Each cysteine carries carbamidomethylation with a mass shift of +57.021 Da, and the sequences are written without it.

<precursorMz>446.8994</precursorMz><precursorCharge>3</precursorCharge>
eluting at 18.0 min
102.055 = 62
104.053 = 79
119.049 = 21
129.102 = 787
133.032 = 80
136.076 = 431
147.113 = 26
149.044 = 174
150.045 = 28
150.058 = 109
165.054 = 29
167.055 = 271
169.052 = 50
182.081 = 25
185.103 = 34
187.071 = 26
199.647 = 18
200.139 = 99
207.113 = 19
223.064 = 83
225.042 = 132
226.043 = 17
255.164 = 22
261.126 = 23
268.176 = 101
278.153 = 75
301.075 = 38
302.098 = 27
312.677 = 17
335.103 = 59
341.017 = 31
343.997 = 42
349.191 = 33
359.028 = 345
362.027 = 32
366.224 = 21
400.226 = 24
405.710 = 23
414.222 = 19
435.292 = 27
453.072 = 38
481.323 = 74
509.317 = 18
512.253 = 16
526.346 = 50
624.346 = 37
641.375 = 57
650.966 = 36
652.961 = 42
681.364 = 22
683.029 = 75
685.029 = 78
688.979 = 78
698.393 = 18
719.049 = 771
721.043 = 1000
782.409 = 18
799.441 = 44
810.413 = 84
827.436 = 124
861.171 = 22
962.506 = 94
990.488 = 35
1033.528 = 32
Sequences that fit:
#1 KRIQDGEYAKM	very high
Molecular formula: C57H95N17O18S
Calculated monoisotopic mass: 1337.6762 Da
Error: +0.1 ppm
Intensity explained: 23%
Bond coverage: 8 of 10
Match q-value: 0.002
From protein: Ketol-acid reductoisomerase (NADP(+)) (ilvC, Q9HVA2)
Taxon: Pseudomonas aeruginosa
Measured neutral mass: 1337.676 Da
Termini: one end was not made by the enzyme
Order taken from the database: K1-I3
What each peak is:
136.076 → imm(Y)
827.436 → b7
150.058 → y1
268.176 → b2-17
810.413 → b7-17
104.053 → imm(M)
278.153 → y2
102.055 → imm(E)
641.375 → b5
526.346 → b4
799.441 → a7
624.346 → b5-17
349.191 → y3
302.098 → int. DGE
405.710 → b7-17^2
261.126 → y2-17
681.364 → b6-17
255.164 → b4-17^2
414.222 → b7^2
698.393 → b6
199.647 → b3^2
509.317 → b4-17
312.677 → b5-17^2
512.253 → y4

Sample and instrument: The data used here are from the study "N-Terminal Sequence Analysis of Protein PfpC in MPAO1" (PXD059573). The sample was sourced from Pseudomonas aeruginosa PAO1. Sample conditions: strain: MPAO1; extract: in-gel protease digest. Proteins were cut into peptides with chymotrypsin. The mass spectrometer used for acquisition was Q Exactive HF.